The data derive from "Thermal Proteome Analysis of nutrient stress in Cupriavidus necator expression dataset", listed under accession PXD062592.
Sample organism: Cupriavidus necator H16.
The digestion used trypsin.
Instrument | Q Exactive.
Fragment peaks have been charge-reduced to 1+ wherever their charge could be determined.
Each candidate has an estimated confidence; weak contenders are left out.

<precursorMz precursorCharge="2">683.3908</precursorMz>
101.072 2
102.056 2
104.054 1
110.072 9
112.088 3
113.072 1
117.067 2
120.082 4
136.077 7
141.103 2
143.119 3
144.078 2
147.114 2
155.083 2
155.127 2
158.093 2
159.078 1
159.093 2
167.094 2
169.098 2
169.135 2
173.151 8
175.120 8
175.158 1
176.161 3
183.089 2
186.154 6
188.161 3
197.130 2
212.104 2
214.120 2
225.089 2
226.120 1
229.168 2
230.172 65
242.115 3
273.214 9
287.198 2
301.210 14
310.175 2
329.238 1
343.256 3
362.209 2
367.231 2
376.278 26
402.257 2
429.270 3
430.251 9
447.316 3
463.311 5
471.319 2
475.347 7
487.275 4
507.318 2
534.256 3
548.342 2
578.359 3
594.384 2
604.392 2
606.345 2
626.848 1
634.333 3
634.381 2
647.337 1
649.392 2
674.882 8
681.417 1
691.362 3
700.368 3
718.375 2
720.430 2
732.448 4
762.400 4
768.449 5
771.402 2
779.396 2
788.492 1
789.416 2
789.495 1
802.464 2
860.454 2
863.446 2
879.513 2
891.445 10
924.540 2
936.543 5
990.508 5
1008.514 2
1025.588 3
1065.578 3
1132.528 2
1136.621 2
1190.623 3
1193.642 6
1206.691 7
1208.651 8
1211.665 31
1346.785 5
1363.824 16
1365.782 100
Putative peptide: [TMT6plex]-AEGFGAEVK[TMT6plex], firm
Modified residues: a TMT 6/10/11-plex tag on the N-terminus and a TMT 6/10/11-plex tag on K9; Molecular formula: C56[13C]8H102N12[15N]2O18; Calculated monoisotopic mass: 1364.7706 Da; Explained intensity: 55%; Cleavages seen: 8 of 8; Source protein: Glutamyl-tRNA(Gln) amidotransferase subunit A (gatA, Q0KFF8); Protein's organism: Cupriavidus necator; Measured neutral mass: 1364.767 Da
Matched peaks: prec 1365.782, whole tag 230.172, y(1) 376.278, b(1) 301.210, b(7) 891.445, a(1) 273.214, b(2) 430.251, prec-NH3^2+ 674.882, y(2) 475.347, b(8) 990.508, y(7) 936.543, b(6) 762.400, y(5) 732.448, immonium F 120.082, b(3) 487.275, b(4) 634.333, b(5) 691.362, y(8) 1065.578, a(4) 606.345, immonium E 102.056, y(3) 604.392, a(2) 402.257, a(7) 863.446, y(6) 879.513